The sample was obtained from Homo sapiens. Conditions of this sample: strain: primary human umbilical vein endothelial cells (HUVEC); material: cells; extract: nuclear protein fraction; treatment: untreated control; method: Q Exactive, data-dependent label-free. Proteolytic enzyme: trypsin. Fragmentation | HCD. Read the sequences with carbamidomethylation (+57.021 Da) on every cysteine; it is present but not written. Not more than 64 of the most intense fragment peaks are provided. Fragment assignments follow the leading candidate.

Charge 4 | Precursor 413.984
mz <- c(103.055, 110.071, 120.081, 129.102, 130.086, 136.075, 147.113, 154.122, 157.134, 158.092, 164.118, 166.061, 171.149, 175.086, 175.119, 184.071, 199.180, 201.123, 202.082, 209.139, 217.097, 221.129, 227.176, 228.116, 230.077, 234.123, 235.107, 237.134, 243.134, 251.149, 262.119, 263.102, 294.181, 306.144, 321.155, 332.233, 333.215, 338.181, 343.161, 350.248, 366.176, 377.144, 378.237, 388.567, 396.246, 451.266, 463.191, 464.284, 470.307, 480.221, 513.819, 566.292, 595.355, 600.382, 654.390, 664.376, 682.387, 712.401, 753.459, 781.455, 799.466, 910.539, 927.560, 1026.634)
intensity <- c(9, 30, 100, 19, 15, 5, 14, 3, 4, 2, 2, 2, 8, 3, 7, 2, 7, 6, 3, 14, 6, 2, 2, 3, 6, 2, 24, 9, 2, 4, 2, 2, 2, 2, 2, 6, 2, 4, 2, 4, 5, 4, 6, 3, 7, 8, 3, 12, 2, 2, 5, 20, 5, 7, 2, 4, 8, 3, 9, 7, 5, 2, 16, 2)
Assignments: 147.113 [y1+ +K], 333.215 [y3+ +SV], 927.560 [y8+], 464.284 [y8++], 1026.634 [y9+ +V], 513.819 [y9++], 388.567 [y10+++ +H], 262.119 [b2+ +FN], 377.144 [b3+ +D], 129.102 [y1-H2O+], 130.086 [y1-NH3+], 910.539 [y8-NH3+], 234.123 [a2+], 202.082 [int(ND-CO)], 209.139 [int(HV-CO)], 230.077 [int(ND)], 237.134 [int(HV)], 243.134 [int(LE)], 251.149 [int(IH)], 343.161 [int(NDI)], 366.176 [int(DIH)], 480.221 [int(NDIH)], 595.355 [int(PVRLE)], 682.387 [int(PVRLES)], 110.071 [imm. H], 120.081 [imm. F]
Putative peptide: FNDIHVPVRLESVK
P(correct): 99%
Other candidates: none close
Modifications: none | Monoisotopic mass: 1651.9046 Da | Neutral mass: 1651.907 Da | Order not shown by the fragments: F1-N2, P7-E11, S12-V13